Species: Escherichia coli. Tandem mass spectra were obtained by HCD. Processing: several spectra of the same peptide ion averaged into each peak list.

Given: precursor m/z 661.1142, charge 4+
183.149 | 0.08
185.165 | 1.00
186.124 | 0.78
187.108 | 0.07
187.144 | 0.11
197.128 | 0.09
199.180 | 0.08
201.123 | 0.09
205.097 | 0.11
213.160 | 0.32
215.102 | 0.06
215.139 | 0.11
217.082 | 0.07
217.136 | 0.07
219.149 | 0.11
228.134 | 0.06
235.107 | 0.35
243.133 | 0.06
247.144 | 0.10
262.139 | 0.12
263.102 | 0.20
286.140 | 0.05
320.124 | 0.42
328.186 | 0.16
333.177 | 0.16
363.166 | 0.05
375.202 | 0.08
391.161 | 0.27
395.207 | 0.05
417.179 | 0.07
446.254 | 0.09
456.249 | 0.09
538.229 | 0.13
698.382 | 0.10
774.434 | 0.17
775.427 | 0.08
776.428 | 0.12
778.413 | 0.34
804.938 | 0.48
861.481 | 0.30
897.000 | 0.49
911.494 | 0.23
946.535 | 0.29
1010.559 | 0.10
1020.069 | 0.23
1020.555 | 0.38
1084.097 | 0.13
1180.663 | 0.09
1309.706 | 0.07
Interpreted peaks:
m/z 185.165: a2
m/z 186.124: int GK
m/z 187.108: int VD-CO
m/z 201.123: int IS
m/z 205.097: int FG
m/z 213.160: b2
m/z 215.102: int VD
m/z 219.149: int FV-CO
m/z 228.134: int IGG
m/z 235.107: int DF-CO
m/z 247.144: int FV
m/z 262.139: y2
m/z 263.102: int DF
m/z 320.124: int DFG
m/z 328.186: b3
m/z 333.177: y3
m/z 375.202: int GAFV
m/z 391.161: int DFGA
m/z 456.249: y8^2
m/z 774.434: y7
m/z 775.427: y7 13C
m/z 776.428: y15^2
m/z 804.938: y16^2
m/z 861.481: y17^2
m/z 897.000: y18^2
m/z 911.494: y8
m/z 946.535: y19^2
m/z 1010.559: y9
m/z 1020.069: y20^2
m/z 1020.555: y20^2 13C
m/z 1084.097: y22^2
m/z 1180.663: y11
m/z 1309.706: y12
Proposed peptide: IVDFGAFVAIGGGKEGLVHISQIADK
Conf.: almost certain, 99%
Lower-ranked matches: none
Modified residues: none
Calculated mass: 2640.4275 Da
Protein: Polyribonucleotide nucleotidyltransferase (pnp, P05055)
Position in protein: 632-657
Residues the ladder does not order: I1-V2, G5-A6, G12-K14, G16-L17, I20-I23, D25-K26